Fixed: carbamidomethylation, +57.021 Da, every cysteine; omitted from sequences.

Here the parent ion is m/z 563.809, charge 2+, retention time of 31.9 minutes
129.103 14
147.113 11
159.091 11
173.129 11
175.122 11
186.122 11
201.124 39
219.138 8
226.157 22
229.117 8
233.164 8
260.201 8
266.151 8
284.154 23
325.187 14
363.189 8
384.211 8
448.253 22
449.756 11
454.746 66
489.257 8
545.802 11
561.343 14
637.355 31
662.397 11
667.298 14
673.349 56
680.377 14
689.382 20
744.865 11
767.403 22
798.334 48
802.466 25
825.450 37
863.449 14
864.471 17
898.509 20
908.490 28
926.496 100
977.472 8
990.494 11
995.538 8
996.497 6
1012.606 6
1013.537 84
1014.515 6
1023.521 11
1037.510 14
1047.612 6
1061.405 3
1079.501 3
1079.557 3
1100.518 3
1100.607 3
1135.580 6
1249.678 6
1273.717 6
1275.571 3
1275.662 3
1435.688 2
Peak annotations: 926.496 = y_8 | 1013.537 = y_9 | 454.746 = y_8-H2O++ | 201.124 = b_2 | 825.450 = y_7 | 908.490 = y_8-H2O | 448.253 = y_4 | 129.103 = y_1-H2O | 561.343 = y_5 | 662.397 = y_6 | 147.113 = y_1 | 173.129 = a_2 | 995.538 = y_9-H2O | 996.497 = y_9-NH3
First choice: ISTYTIGPFK
Assignment confidence: 99%
Modifications: none
Chemical formula: C54H83N11O15
Intensity explained: 44%
Protein match: Heat shock 70 protein (CEY00_Acc17793, A0A2R6QFT0)
Observed mass: 1125.603 Da
Order not fixed by the main ion series: G7-F9

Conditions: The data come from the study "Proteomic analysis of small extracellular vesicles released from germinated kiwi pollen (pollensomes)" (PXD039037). Sample source (organism): Actinidia chinensis. Sample details: material: extracellular vesicles from pollen; treatment: germinated pollen; medium: germination medium (10% sucrose, boric acid, calcium nitrate). Digestion: trypsin. Acquisition was done on TripleTOF 6600.